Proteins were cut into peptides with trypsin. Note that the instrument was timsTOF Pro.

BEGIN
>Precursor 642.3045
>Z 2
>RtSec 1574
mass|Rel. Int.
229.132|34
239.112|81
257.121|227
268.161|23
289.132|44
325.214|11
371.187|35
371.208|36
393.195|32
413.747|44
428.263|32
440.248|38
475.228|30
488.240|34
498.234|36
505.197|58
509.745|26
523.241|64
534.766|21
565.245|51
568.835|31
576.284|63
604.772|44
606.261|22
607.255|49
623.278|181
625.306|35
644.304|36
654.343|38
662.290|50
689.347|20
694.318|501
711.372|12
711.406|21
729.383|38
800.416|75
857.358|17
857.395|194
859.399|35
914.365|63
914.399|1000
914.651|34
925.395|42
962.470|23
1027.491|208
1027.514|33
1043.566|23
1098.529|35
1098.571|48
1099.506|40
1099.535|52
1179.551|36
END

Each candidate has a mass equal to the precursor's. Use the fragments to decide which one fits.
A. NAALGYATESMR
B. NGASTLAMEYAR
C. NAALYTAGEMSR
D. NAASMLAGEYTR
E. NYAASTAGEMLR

The answer is A. b and y ions with a match: 8 for A, 0 for B, 5 for C, 4 for D and 0 for E.

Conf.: 0.99
Peak identities: 393.195 y3; 623.278 y5; 694.318 y6; 857.395 y7; 914.399 y8; 1027.491 y9; 1098.529 y10; 257.121 b3; 289.132 y2-NH3; 606.261 y5-NH3; 576.284 y11-H2O++; 239.112 b3-H2O; 644.304 b7-NH3; 229.132 a3